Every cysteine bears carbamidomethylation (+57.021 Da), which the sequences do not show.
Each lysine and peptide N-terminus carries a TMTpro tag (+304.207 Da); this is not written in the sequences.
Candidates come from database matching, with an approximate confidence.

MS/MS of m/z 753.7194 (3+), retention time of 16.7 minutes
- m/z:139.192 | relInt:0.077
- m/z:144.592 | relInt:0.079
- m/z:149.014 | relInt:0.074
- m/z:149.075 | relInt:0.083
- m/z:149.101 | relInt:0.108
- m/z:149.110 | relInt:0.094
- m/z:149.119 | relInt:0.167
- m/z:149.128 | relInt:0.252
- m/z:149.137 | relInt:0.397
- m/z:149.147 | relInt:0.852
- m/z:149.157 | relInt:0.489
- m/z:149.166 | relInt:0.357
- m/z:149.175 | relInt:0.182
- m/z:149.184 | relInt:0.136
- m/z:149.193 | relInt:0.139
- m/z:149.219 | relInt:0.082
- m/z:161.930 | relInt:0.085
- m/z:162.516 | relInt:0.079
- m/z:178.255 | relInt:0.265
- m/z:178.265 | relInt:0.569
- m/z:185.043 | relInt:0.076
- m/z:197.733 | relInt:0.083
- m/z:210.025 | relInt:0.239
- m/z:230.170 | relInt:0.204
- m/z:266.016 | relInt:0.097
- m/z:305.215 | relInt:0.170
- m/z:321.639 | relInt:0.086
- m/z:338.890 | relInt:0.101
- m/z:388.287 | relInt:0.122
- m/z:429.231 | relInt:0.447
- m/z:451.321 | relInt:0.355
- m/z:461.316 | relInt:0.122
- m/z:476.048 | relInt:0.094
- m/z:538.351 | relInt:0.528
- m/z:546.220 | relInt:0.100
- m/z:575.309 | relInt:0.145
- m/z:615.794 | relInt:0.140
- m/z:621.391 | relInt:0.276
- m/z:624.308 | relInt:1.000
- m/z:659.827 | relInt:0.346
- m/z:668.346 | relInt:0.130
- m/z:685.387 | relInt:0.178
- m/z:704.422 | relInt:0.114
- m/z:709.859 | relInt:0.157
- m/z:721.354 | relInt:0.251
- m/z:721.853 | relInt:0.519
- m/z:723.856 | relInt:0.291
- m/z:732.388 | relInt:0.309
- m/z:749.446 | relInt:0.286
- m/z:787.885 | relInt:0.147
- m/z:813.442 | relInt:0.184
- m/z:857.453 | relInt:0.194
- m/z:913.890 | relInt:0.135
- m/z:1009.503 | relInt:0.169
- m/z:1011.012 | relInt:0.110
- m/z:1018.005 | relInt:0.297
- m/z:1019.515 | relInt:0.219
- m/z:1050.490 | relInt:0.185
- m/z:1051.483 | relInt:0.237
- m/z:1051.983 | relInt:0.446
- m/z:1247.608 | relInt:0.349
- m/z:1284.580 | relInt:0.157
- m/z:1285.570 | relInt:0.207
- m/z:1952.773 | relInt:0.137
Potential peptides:
1. RHSGDFGADAQGAM[Oxidation]SK (98%)
Modified residues: oxidation on M14 | Molecular formula: C82[13C]14H153N25[15N]4O31S | Error: +0.2 ppm | Intensity explained: 36% | Cleavages seen: 8 of 15 | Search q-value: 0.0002 | Protein match: Myoglobin (Mb, P04247) | Position in protein: 119-134 | Organism: Mus musculus | Measured neutral mass: 2258.136 Da
Peaks accounted for:
305.215: cleaved tag
429.231: b(5)(2+)
451.321: y(1)
461.316: b(1)
538.351: y(2)
615.794: b(9)-NH3(2+)
621.391: y(3)-CH4SO
624.308: b(9)(2+)
659.827: b(10)(2+)
685.387: y(3)
723.856: b(11)(2+)
732.388: p-CH4SO(3+)
749.446: y(5)-CH4SO
787.885: b(13)(2+)
813.442: y(5)
857.453: b(5)
1247.608: b(9)

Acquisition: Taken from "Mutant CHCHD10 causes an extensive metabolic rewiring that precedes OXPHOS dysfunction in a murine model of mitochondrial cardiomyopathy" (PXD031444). Species of origin: Mus musculus. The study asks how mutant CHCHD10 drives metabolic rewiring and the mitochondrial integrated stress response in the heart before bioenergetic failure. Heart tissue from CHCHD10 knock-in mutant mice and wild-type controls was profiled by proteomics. Recorded for this sample: material: heart. The digest was prepared with trypsin. Recorded with HCD fragmentation (instrument: Orbitrap Fusion Lumos).